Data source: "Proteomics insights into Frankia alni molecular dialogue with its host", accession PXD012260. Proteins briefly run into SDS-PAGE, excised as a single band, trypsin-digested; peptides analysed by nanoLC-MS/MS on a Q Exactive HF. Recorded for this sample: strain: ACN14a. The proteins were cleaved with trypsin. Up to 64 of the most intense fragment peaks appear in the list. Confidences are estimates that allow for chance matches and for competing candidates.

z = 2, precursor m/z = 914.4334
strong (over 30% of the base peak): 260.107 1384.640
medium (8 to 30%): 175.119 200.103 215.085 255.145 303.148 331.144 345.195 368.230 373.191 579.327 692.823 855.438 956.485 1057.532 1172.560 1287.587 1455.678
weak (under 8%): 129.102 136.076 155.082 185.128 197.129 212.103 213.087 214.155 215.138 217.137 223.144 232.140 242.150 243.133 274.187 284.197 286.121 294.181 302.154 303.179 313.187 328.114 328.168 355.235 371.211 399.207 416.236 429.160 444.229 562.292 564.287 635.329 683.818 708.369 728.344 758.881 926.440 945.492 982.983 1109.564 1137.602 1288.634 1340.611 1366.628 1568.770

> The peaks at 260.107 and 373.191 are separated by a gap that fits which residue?
The interval measures 113.084 and matches leucine or isoleucine (L/I), residue mass 113.084.

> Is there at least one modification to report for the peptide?
No, there is none to report.

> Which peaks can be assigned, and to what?
y1 +R = 175.119 | y2 +G = 232.140 | y3 +A = 303.179 | y5 +YL = 579.327 | y6 +E = 708.369 | y7 +F = 855.438 | y8 +T = 956.485 | y9 +T = 1057.532 | y10 +D = 1172.560 | y11 +D = 1287.587 | y12 +P = 1384.640 | y12++ = 692.823 | y13 +A = 1455.678 | y13++ = 728.344 | y14 +I = 1568.770 | b3 +AGM = 260.107 | b4 +I = 373.191 | b5 +A = 444.229 | y12-H2O = 1366.628 | y12-H2O++ = 683.818 | a4 = 345.195 | a5 = 416.236 | int(IA) = 185.128 | int(PD) = 213.087 | int(LAG) = 242.150 | int(GMI) = 302.154 | int(PDD) = 328.114 | int(PDDT) = 429.160 | immonium Y = 136.076

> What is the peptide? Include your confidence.
AGMIAPDDTTFEYLAGR, probability 0.99

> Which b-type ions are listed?
b3, b4 and b5.